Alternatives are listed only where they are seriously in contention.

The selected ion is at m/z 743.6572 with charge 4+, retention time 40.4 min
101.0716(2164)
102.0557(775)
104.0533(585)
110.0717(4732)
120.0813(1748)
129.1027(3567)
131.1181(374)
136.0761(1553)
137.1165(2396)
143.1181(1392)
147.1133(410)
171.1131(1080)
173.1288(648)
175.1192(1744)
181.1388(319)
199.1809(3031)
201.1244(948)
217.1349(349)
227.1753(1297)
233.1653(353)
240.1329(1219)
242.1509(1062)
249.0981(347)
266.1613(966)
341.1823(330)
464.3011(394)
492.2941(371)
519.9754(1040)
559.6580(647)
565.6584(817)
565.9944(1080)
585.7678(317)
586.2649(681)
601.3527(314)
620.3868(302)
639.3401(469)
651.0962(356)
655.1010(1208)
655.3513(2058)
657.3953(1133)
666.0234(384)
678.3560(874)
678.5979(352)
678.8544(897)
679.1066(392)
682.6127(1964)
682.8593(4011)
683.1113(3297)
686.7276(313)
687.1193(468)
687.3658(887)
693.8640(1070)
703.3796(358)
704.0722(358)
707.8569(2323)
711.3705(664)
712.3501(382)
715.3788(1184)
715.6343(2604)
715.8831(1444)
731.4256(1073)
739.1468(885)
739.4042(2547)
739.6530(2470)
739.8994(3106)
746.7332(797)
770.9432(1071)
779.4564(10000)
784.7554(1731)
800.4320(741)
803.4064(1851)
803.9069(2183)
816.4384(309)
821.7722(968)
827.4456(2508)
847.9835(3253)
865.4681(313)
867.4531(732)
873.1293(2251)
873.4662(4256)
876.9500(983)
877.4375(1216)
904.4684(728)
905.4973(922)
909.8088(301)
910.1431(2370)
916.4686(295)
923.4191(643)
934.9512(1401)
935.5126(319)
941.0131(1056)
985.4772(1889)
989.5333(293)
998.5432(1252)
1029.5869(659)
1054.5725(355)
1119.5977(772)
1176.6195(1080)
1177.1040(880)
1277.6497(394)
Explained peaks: y(1) (175.12), y(10)(2+) (657.40), y(12)(2+) (779.46), y(12)(3+) (519.98), y(13)(2+) (847.98), y(13)(3+) (565.66), y(14)(2+) (905.50), y(15)(2+) (941.01), y(17)(2+) (1054.57), y(17)(3+) (703.38), y(19)(2+) (1176.62), y(19)(3+) (784.76), y(20)(3+) (827.45), y(21)(3+) (873.13), y(21)(4+) (655.10), b(2) (227.18), b(4) (492.29), b(5) (620.39), b(11) (1277.65), b(12)(2+) (707.86), y(12)-NH3(2+) (770.94), y(16)-NH3(2+) (989.53), a(2) (199.18), a(4) (464.30), p-H2O(4+) (739.15), p-NH3(4+) (739.40), internal LQ (242.15), internal HK (266.16), imm Q (101.07), imm E (102.06), imm H (110.07), imm F (120.08), imm Y (136.08), y(13)(3+) iso1 (565.99), y(21)(4+) iso1 (655.35), p-NH3(4+) iso1 (739.65), p-NH3(4+) iso2 (739.90), y(21)(3+) iso1 (873.47)
Rank 1: ILQHKDELNADHPFIYIIRHNKTR
Reliability: secure, 99%
Mods: none
Molecular formula: C134H211N41O36
Monoisotopic mass: 2970.5940 Da
Mass error: +1.9 ppm
Bond coverage: 11 of 23
Protein match: Serpin B5 (SERPINB5, P36952)
Species: Homo sapiens
Measured neutral mass: 2970.600 Da

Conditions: Organism(s): Homo sapiens. The proteins had been digested by trypsin. Dissociation method: HCD.